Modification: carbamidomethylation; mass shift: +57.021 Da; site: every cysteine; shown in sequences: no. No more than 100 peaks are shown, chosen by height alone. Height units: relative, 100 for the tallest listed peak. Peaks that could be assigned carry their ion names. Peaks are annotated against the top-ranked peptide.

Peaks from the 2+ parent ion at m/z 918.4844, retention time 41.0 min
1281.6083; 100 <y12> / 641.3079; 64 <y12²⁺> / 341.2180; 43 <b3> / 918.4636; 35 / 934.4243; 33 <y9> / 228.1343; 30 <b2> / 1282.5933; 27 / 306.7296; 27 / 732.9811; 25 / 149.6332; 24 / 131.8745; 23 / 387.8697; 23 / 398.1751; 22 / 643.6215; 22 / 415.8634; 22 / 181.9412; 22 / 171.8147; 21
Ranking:
1) NLILTPHIGGSTEEAQR (90%)
Modified residues: none
Molecular formula: C78H130N24O27
Mass error: +0.3 ppm
Source protein: Phosphoglycerate dehydrogenase (ASPBRDRAFT_184765, A0A1L9UB71)
Measured neutral mass: 1834.954 Da
Residues the ladder does not order: N1-L2, L4-T5, P6-I8, G9-R17

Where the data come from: Source organism: Aspergillus brasiliensis CBS 101740. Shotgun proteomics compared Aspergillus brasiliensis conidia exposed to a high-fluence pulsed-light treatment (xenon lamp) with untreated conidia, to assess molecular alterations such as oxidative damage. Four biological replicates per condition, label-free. Proteins were proteolysed with trypsin. Spectra were acquired on Q Exactive HF.